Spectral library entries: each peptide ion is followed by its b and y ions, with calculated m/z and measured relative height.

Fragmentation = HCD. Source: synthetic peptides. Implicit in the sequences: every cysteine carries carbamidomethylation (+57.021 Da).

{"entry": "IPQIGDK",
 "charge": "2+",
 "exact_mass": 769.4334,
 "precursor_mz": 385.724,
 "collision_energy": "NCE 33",
 "mz": [657.357,560.304,452.287,432.245,339.203,329.182,319.161,262.140,211.144,147.113],
 "intensity": [99,40,1,99,28,100,60,14,8,45],
 "ann": ["y(6)","y(5)","b(4)","y(4)","b(3)","y(6) 2+","y(3)","y(2)","b(2)","y(1)"]}

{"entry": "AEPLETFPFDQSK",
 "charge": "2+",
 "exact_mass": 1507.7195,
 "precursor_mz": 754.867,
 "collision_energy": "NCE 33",
 "mz": [1308.647,1211.594,1098.510,969.468,868.420,721.352,654.827,641.314,624.299,540.266,477.230,411.224,362.203,361.179,298.140,234.145,201.087,147.113],
 "intensity": [11,19,43,37,32,100,10,1,6,2,14,3,11,2,7,6,11,6],
 "ann": ["y(11)","y(10)","y(9)","y(8)","y(7)","y(6)","y(11) 2+","b(6)","y(5)","b(5)","y(4)","b(4)","y(3)","y(6) 2+","b(3)","y(2)","b(2)","y(1)"]}

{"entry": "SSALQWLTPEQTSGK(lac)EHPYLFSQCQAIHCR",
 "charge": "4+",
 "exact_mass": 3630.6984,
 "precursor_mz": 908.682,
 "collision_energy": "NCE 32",
 "mz": [1693.806,1486.717,1373.129,1344.651,1342.664,1241.616,1145.528,1099.859,973.443,949.438,944.419,915.755,887.462,843.920,840.393,840.390,786.414,673.330,656.330,653.793,649.298,487.251,359.193,246.108,236.608,175.119,175.071],
 "intensity": [1,1,3,1,1,1,1,1,100,1,1,7,14,5,4,4,7,22,1,1,6,19,26,60,1,29,4],
 "ann": ["y(27) 2+","b(14)","y(22) 2+","b(23) 2+","b(12)","b(11)","y(18) 2+","b(28) 3+","y(15) 2+","y(23) 3+","y(7)","y(22) 3+","b(8)","b(15) 2+","y(13) 2+","y(20) 3+","b(7)","b(6)","y(5)","y(10) 2+","y(15) 3+","b(5)","b(4)","b(3)","y(3) 2+","y(1)","b(2)"]}

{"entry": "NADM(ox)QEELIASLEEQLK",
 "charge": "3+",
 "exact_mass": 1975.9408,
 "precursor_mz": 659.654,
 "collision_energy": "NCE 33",
 "mz": [1030.578,947.378,917.494,846.457,834.293,759.425,705.251,646.341,576.208,517.298,448.150,423.732,388.255,260.197,186.087,147.113],
 "intensity": [9,38,62,100,38,19,10,43,6,19,6,12,8,5,42,11],
 "ann": ["y(9)","b(8)","y(8)","y(7)","b(7)","y(6)","b(6)","y(5)","b(5)","y(4)","b(4)","y(7) 2+","y(3)","y(2)","b(2)","y(1)"]}

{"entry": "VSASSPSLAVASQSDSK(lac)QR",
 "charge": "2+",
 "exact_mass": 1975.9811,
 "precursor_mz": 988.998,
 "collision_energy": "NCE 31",
 "mz": [1719.851,1632.819,1545.787,1448.734,1387.670,1361.702,1248.618,1185.611,1177.581,1078.512,1057.552,1007.475,970.520,920.443,899.483,816.913,800.415,792.385,773.397,729.378,705.353,681.355,624.813,590.326,503.294,432.209,345.177,303.178,258.145,187.108,175.119],
 "intensity": [3,11,67,3,1,16,54,1,58,100,1,64,2,14,1,5,4,23,40,4,8,3,1,32,3,3,9,12,9,10,21],
 "ann": ["y(16)","y(15)","y(14)","y(13)","b(15)","y(12)","y(11)","b(13)","y(10)","y(9)","b(12)","y(8)","b(11)","y(7)","b(10)","y(15) 2+","b(9)","y(6)","y(14) 2+","b(8)","y(5)","y(12) 2+","y(11) 2+","y(4)","y(3)","b(5)","b(4)","y(2)","b(3)","b(2)","y(1)"]}

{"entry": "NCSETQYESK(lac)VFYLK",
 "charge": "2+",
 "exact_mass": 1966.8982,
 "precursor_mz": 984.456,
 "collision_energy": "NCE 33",
 "mz": [1693.832,1606.800,1477.757,1376.710,1248.651,1085.588,956.545,869.513,669.397,570.329,423.260,260.197,147.113],
 "intensity": [10,7,20,12,39,33,42,19,43,100,71,70,56],
 "ann": ["y(13)","y(12)","y(11)","y(10)","y(9)","y(8)","y(7)","y(6)","y(5)","y(4)","y(3)","y(2)","y(1)"]}

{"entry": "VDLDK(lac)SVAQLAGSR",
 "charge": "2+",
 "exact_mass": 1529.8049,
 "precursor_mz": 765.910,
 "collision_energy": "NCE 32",
 "mz": [1431.744,1316.717,1203.633,1088.606,888.490,801.458,730.362,702.389,658.862,631.352,602.320,544.807,503.294,443.214,415.219,390.210,319.172,262.151,215.103,175.119],
 "intensity": [4,1,30,34,91,50,3,100,1,25,1,5,19,15,6,38,34,1,40,20],
 "ann": ["y(13)","y(12)","y(11)","y(10)","y(9)","y(8)","b(6)","y(7)","y(12) 2+","y(6)","y(11) 2+","y(10) 2+","y(5)","b(4)","b(7) 2+","y(4)","y(3)","y(2)","b(2)","y(1)"]}

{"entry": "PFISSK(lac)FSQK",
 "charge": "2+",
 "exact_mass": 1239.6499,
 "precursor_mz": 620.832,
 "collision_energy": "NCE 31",
 "mz": [1143.604,996.536,883.452,796.420,732.393,709.388,572.306,532.277,509.272,445.245,442.230,440.234,362.203,358.213,275.171,245.128,147.113],
 "intensity": [21,46,59,13,3,11,22,2,19,2,3,1,4,25,2,100,57],
 "ann": ["y(9)","y(8)","y(7)","y(6)","b(6)","y(5)","y(9) 2+","b(5)","y(4)","b(4)","y(7) 2+","b(7) 2+","y(3)","b(3)","y(2)","b(2)","y(1)"]}